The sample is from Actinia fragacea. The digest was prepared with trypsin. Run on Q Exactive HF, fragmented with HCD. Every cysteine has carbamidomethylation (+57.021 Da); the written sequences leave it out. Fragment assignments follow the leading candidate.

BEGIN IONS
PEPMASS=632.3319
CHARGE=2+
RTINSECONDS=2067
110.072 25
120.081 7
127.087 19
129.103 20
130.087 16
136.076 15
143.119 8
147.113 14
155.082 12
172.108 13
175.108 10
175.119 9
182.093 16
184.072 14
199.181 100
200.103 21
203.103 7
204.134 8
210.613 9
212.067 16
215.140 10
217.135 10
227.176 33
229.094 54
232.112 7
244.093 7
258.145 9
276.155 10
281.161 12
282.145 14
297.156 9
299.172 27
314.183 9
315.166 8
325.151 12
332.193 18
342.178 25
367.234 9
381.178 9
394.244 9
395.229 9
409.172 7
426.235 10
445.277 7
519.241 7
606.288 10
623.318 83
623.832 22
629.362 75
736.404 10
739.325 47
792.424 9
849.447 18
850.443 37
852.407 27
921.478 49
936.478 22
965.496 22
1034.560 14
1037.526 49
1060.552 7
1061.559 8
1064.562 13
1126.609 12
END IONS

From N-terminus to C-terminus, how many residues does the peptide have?
A total of 11 residues.

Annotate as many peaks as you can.
129.103 -> y1-H2O | 130.087 -> y1-NH3 | 136.076 -> imm Y | 147.113 -> y1 | 172.108 -> a2 | 182.093 -> b2-H2O | 200.103 -> b2 | 258.145 -> y2-H2O | 276.155 -> y2 | 281.161 -> b3-H2O | 282.145 -> b3-NH3 | 299.172 -> b3 | 394.244 -> b4-H2O | 395.229 -> b4-NH3 | 519.241 -> y4 | 739.325 -> y6 | 852.407 -> y7 | 965.496 -> y8 | 1064.562 -> y9

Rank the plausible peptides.
QAVLLGYNEEK (prob. 0.99)

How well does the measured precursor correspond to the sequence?
The theoretical m/z is 632.3326, which gives an error of -1.1 ppm.